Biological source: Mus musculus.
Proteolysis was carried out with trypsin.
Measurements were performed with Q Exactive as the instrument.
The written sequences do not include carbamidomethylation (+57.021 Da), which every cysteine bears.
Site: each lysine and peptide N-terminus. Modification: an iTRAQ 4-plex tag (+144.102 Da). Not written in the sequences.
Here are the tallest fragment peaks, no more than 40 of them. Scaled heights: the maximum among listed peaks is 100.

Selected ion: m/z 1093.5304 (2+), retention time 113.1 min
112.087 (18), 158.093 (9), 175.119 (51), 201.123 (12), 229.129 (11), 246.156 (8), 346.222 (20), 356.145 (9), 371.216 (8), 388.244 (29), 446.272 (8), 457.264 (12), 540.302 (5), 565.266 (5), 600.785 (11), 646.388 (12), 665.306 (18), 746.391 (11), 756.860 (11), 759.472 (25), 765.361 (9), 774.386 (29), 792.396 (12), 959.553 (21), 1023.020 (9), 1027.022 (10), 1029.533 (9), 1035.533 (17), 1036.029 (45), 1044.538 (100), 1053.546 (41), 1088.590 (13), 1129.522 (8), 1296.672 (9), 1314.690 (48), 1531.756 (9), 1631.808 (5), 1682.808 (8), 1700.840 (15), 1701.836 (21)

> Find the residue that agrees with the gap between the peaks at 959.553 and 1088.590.
The spacing of 129.037 matches glutamate (E), whose residue mass is 129.043.

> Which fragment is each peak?
175.12 y1
246.16 y2
446.27 y4
646.39 y6
759.47 y7
959.55 y9
1088.59 y10
1314.69 y12
1631.81 y15
388.24 b2
158.09 y1-NH3
229.13 y2-NH3
1296.67 y12-H2O
1700.84 y16-H3PO4
371.22 b2-NH3
457.26 b3-H3PO4
774.39 b6-H3PO4
1129.52 b9-H3PO4
565.27 b9-H3PO4++
600.79 b10-H3PO4++
665.31 b11-H3PO4++
765.36 b13-H3PO4++
1044.54 precursor-H3PO4++
201.12 int LS
356.15 int EPE
112.09 imm. R-NH3
1701.84 y16-H3PO4 isotope

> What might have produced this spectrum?
SRS[+79.9663]TSEPEEAELSLSLAR (85%); alternatively SRSTS[+79.9663]EPEEAELSLSLAR (10%)
The doubt is over which residue is modified.